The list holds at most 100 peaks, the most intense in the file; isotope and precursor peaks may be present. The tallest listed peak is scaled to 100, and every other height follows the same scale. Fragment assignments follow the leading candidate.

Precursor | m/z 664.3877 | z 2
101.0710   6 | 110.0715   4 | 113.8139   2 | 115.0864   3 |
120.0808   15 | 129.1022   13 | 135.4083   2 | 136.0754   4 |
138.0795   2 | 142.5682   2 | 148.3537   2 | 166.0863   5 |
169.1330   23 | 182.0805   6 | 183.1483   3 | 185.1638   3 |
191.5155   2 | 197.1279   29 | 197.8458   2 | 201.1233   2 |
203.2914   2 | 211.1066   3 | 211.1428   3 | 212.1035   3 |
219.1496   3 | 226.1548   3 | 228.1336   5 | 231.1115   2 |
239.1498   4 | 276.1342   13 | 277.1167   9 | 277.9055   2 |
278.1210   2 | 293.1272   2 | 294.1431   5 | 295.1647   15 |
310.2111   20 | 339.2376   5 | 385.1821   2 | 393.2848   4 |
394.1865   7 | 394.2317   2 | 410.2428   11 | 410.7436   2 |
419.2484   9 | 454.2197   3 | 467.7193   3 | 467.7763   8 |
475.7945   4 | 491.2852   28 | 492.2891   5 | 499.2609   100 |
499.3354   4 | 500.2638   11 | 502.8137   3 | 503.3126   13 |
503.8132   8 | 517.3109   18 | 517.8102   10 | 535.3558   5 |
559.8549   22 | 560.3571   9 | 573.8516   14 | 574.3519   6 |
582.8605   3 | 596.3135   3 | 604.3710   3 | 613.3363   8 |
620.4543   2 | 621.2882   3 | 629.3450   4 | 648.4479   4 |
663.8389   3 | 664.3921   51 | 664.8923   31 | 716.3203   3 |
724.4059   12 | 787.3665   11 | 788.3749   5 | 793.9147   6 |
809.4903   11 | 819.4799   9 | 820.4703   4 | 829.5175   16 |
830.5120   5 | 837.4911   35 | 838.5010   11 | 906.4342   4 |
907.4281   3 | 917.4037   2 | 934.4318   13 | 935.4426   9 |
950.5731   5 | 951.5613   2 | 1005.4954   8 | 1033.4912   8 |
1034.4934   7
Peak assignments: 182.0805 is y(1); 295.1647 is y(2); 394.2317 is y(3); 491.2852 is y(4); 604.3710 is y(5); 829.5175 is y(7); 499.2609 is b(5); 596.3135 is b(6); 724.4059 is b(7); 837.4911 is b(8); 419.2484 is b(8)²⁺; 467.7763 is b(9)²⁺; 517.3109 is b(10)²⁺; 573.8516 is b(11)²⁺; 239.1498 is b(2)-NH3; 819.4799 is b(8)-H2O; 820.4703 is b(8)-NH3; 410.2428 is b(8)-H2O²⁺; 664.3921 is prec²⁺; 169.1330 is int(PV-CO); 183.1483 is int(LP-CO); 197.1279 is int(PV); 211.1428 is int(LP); 226.1548 is int(PK); 310.2111 is int(LPV); 339.2376 is int(PKL); 535.3558 is int(PKLPV); 136.0754 is immonium Y; 410.7436 is b(8)-H2O²⁺ M+1; 492.2891 is y(4) M+1; 500.2638 is b(5) M+1; 517.8102 is b(10)²⁺ M+1; 574.3519 is b(11)²⁺ M+1; 664.8923 is prec²⁺ M+1; 838.5010 is b(8) M+1
Peptide matches:
1) VRAGDPKLPVLY (very high, 99%)
Theoretical neutral mass: 1326.7660 Da
Precursor mass error: -3.9 ppm
Intensity explained: 61%
Protein: Acyl-coenzyme A thioesterase 8 (ACOT8, O14734)
Neutral mass: 1326.761 Da

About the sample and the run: Organism(s): Homo sapiens. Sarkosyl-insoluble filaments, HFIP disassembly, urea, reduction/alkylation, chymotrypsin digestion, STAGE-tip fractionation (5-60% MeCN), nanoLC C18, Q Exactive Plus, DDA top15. The sample: material: prefrontal cortex, sarkosyl-insoluble filament extract; clinical group: FTLD-TDP type C; extract: sarkosyl-insoluble, chymotrypsin digest; fraction: 5. The protease here was chymotrypsin. MS2 spectra: HCD, acquired on Q Exactive Plus.